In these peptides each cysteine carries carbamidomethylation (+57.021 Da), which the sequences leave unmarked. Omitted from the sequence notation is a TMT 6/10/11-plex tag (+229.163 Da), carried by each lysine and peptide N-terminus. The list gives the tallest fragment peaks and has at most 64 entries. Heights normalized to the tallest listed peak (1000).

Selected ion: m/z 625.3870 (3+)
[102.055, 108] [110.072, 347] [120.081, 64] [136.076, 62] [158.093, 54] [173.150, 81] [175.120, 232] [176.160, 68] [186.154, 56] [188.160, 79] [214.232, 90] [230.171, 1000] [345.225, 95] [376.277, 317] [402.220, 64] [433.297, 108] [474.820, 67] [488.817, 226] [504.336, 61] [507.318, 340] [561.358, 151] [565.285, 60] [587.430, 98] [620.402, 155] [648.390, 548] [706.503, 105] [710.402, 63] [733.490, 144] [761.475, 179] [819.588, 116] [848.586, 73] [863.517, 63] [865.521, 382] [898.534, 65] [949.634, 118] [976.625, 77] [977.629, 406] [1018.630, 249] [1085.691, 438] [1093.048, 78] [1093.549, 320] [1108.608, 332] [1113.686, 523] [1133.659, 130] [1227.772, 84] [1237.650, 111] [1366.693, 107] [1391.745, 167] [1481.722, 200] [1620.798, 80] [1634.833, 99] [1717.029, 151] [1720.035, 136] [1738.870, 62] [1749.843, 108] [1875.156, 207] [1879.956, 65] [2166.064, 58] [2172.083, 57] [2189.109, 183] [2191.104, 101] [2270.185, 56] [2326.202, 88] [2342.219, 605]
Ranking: {"KFLEHLSGAGK": 0.99}
Modifications: only the fixed ones
Molecular formula: C78[13C]12H147N18[15N]3O21
Precursor mass error: -0.1 ppm
Cleavages seen: 8 of 10
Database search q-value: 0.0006
Precursor neutral mass: 1873.139 Da
Labelled peaks: {"intact tag": 230.171, "y5": 648.390, "b5": 1113.686, "a5": 1085.691, "H immonium": 110.072, "y1": 376.277, "b4 2+": 488.817, "y6": 761.475, "y4": 561.358, "a3": 819.588, "y2": 433.297, "E immonium": 102.055, "a2": 706.503, "b1": 587.430, "b4": 976.625, "y7": 898.534, "F immonium": 120.081, "y3": 504.336}

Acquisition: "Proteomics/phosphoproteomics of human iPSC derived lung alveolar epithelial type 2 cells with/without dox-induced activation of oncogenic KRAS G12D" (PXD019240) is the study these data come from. The material is from Homo sapiens. Recorded for this sample: strain: iPSC line with NKX2-1 GFP and SFTPC tdTomato reporters; material: iPSC-derived alveolar epithelial type 2 cells; genotype: doxycycline-inducible KRAS G12D in AAVS1; extract: whole proteome; tmt mix: doxycycline vs vehicle. Digest: trypsin. The instrument used was Q Exactive HF-X. Multiply charged fragments may be listed at their singly charged m/z, since the data were charge-deconvoluted.